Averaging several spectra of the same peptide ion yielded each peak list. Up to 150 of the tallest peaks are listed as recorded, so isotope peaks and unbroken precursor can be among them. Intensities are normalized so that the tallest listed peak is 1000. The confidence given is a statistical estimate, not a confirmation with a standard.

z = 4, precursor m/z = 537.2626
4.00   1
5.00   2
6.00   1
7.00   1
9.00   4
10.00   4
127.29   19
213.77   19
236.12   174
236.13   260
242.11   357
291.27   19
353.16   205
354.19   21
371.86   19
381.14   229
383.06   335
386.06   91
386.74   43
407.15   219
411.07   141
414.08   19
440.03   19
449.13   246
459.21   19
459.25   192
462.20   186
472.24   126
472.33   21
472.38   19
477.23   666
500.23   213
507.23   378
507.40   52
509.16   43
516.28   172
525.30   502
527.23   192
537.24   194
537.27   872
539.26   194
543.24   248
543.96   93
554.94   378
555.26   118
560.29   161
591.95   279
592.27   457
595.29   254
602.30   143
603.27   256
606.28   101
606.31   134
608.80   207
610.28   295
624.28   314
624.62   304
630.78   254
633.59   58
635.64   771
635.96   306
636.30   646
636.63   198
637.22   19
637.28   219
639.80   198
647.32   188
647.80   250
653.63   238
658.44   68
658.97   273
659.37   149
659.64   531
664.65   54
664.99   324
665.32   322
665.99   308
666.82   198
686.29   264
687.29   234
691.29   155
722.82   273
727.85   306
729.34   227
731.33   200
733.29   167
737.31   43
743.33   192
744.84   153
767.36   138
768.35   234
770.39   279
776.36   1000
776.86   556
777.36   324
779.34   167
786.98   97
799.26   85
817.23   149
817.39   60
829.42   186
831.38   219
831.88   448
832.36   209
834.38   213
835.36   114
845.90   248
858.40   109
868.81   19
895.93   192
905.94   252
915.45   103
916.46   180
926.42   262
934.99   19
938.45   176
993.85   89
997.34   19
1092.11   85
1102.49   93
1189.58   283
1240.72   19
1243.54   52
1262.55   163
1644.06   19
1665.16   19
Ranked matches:
#1 GPSPQQPHQHHQQQQQQK 0.99
Chemical formula: C89H136N34O29
Monoisotopic mass: 2145.0212 Da
Matched intensity: 30%
Annotation: 776.36: y12++ | 635.64: y15+++ | 636.30: y15+++ M+2 | 776.86: y12++ M+1 | 831.88: y13-NH3++ | 242.11: b3 | 777.36: y12++ M+2 | 635.96: y15+++ M+1 | 727.85: y11++ | 624.62: b16+++ | 1189.58: y9 | 770.39: y6-NH3 | 603.27: y14+++ | 595.29: b6 | 637.28: PHQHH internal | 500.23: PHQH internal | 636.63: y15+++ M+3 | 539.26: b14+++ | 895.93: y14-NH3++ | 829.42: b8 | 915.45: y7 | 664.65: y16+++

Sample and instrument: This one is from Zea mays. Precursors were fragmented using CID.